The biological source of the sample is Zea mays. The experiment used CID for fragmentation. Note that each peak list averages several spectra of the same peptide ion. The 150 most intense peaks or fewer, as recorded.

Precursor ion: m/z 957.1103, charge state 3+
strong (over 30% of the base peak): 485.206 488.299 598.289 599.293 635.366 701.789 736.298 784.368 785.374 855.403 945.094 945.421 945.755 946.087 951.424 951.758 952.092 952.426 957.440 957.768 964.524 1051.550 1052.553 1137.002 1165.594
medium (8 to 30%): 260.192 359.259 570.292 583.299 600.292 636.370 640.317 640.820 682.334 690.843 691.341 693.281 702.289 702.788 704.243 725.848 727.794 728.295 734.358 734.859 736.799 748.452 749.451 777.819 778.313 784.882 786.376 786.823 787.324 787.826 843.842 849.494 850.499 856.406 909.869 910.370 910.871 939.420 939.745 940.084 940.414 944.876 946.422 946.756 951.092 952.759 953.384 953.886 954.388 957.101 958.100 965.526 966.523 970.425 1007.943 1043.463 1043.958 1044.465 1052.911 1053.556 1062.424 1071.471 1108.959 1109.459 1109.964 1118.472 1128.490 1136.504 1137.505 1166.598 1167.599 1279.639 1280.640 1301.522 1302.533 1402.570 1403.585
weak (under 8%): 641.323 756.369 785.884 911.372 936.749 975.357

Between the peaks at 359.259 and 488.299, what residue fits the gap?
The residue mass of glutamate (E) is 129.043, which matches the gap of 129.040.

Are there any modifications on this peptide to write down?
The answer is no.

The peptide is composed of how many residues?
Length: 25 residues.

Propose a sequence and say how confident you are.
SPNWIWADTDDTSTNNSDTLFEVIK [99%]

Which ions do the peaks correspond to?
b5 598.289
precursor-17(3+) iso1 951.758
precursor-17(3+) 951.424
precursor-17(3+) iso2 952.092
b6 784.368
y5 635.366
y9 1051.550
b5 iso1 599.293
precursor(3+) iso1 957.440
b7 855.403
y8 964.524
b6 iso1 785.374
precursor-17(3+) iso3 952.426
y4 488.299
b4 485.206
precursor(3+) iso2 957.768
y10 1165.594
y20(2+) iso1 1137.002
y9 iso1 1052.553
y7 849.494
precursor(3+) 957.101
y12(2+) 690.843
b7 iso1 856.406
precursor-18(3+) 951.092
y8 iso1 965.526
y13(2+) 734.358
y10 iso1 1166.598
y20(2+) 1136.504
y12(2+) iso1 691.341
y3 359.259
y5 iso1 636.370
y11(2+) 640.317
b8 970.425
y11 1279.639
y6 748.452
y11(2+) iso1 640.820
precursor(3+) iso3 958.100
y20(2+) iso2 1137.505
y13(2+) iso1 734.859
y12-17(2+) 682.334
y2 260.192
y7 iso1 850.499
y11 iso1 1280.640
a5 570.292
y13-17(2+) 725.848
y6 iso1 749.451
y19(2+) 1043.463
y19(2+) iso1 1043.958
internal NWIW 600.292
y18(2+) 1007.943
y8 iso2 966.523
b11 1301.522
y10 iso2 1167.599
y14(2+) 784.882
y9 iso2 1053.556
b9 1071.471
y10(2+) 583.299
b6 iso2 786.376
b11 iso1 1302.533
y19(2+) iso2 1044.465
b12 1402.570
b12 iso1 1403.585
a6 756.369
y11(2+) iso2 641.323

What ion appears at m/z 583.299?
At m/z 583.299 the ion is y10(2+), which denotes the last 10 residues (NSDTLFEVIK), charge 2+.